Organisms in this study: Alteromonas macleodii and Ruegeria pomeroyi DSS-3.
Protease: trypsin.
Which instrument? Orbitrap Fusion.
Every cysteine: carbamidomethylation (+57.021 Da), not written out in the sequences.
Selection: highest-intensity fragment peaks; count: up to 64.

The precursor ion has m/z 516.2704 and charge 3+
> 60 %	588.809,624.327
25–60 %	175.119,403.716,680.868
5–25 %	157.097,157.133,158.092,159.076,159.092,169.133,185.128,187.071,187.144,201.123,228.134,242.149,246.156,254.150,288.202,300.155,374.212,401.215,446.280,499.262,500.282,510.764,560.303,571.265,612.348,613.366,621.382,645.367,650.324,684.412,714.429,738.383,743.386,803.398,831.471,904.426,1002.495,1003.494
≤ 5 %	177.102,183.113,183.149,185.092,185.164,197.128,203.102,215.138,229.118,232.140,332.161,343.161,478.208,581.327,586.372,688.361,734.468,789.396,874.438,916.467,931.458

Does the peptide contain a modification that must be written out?
Modifications to report: none.

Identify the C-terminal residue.
Residue: arginine (R).

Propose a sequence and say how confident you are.
* ADIAGVVDRFEQAR (99%)

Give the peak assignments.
{"157.10": "internal-GV", "157.13": "internal-IA-CO", "158.09": "y1-NH3", "159.08": "a2", "175.12": "y1", "185.13": "internal-IA", "187.07": "b2", "201.12": "internal-DI-CO", "228.13": "internal-AGV", "229.12": "internal-DI", "242.15": "internal-IAG", "246.16": "y2", "300.16": "b3", "374.21": "y3", "403.72": "y6²⁺", "510.76": "y8²⁺", "560.30": "y9²⁺", "588.81": "y10²⁺", "624.33": "y11²⁺", "650.32": "y5", "680.87": "y12²⁺", "738.38": "y13²⁺", "789.40": "y6-NH3", "904.43": "y7-NH3", "1003.49": "y8-NH3"}
Probably co-isolated: RLNDIMVENGGMIPLVHR [z=4] - b4 499.26, b5 612.35, y5 621.38, y6 734.47, b6 743.39